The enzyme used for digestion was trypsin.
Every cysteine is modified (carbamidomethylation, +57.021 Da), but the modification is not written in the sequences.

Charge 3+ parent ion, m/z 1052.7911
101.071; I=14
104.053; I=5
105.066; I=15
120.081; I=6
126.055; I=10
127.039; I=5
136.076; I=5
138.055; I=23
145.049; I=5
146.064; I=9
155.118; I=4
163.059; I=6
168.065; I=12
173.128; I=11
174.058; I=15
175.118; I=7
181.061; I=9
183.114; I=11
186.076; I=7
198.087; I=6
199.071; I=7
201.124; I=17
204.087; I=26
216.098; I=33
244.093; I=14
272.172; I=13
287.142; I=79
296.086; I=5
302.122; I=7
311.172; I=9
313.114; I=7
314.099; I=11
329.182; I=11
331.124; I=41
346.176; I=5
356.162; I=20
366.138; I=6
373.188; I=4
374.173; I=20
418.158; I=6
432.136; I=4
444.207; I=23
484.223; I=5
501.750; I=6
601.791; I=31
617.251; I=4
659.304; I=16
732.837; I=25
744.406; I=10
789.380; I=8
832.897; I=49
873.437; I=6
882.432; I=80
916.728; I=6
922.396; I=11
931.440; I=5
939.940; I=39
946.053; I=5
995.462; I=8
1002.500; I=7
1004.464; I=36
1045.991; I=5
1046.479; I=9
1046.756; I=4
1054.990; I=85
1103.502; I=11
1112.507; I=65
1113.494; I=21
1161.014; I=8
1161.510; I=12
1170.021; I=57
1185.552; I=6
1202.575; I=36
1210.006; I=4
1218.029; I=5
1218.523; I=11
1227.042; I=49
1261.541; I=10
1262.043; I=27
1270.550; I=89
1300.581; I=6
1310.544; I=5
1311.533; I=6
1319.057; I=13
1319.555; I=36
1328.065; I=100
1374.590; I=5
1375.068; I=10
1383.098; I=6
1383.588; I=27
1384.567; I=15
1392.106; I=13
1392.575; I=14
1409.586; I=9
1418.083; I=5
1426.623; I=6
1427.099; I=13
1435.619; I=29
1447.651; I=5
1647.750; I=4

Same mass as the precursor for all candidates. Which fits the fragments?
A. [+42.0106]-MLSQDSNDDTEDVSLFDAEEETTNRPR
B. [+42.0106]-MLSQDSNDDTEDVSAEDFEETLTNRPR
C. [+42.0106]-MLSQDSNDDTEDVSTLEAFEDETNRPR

It's A: [+42.0106]-MLSQDSNDDTEDVSLFDAEEETTNRPR.

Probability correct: 0.99
Fragment ions:
y1: 175.118
y2: 272.172
y6: 744.406
y8: 1002.500
y8^2: 501.750
y10: 1202.575
y10^2: 601.791
y11^2: 659.304
y12^2: 732.837
y13^2: 789.380
y14^2: 832.897
y15^2: 882.432
y16^2: 939.940
y17^2: 1004.464
y18^2: 1054.990
y19^2: 1112.507
y20^2: 1170.021
y21^2: 1227.042
y22^2: 1270.550
y23^2: 1328.065
y24^2: 1392.106
y25^2: 1435.619
b1: 174.058
b2: 287.142
b3: 374.173
y10-NH3: 1185.552
y11-NH3: 1300.581
y12-NH3: 1447.651
y14-NH3: 1647.750
y16-NH3^2: 931.440
y17-H2O^2: 995.462
y18-H2O^2: 1045.991
y18-NH3^2: 1046.479
y19-H2O^2: 1103.502
y20-H2O^2: 1161.014
y20-NH3^2: 1161.510
y21-H2O^2: 1218.029
y21-NH3^2: 1218.523
y22-H2O^2: 1261.541
y22-NH3^2: 1262.043
y23-H2O^2: 1319.057
y23-NH3^2: 1319.555
y24-H2O^2: 1383.098
y24-NH3^2: 1383.588
y25-NH3^2: 1427.099
b3-H2O: 356.162
b4-H2O: 484.223
a1: 146.064
a3: 346.176
int LS-CO: 173.128
int LS-H2O: 183.114
int SQ-H2O: 198.087
int LS: 201.124
int SQ: 216.098
int QD: 244.093
int LSQ-H2O: 311.172
int SQD-H2O: 313.114
int LSQ: 329.182
int SQD: 331.124
int SQDS: 418.158
int DSND: 432.136
int LSQD: 444.207
Imm-Q: 101.071
Imm-M: 104.053
Imm-F: 120.081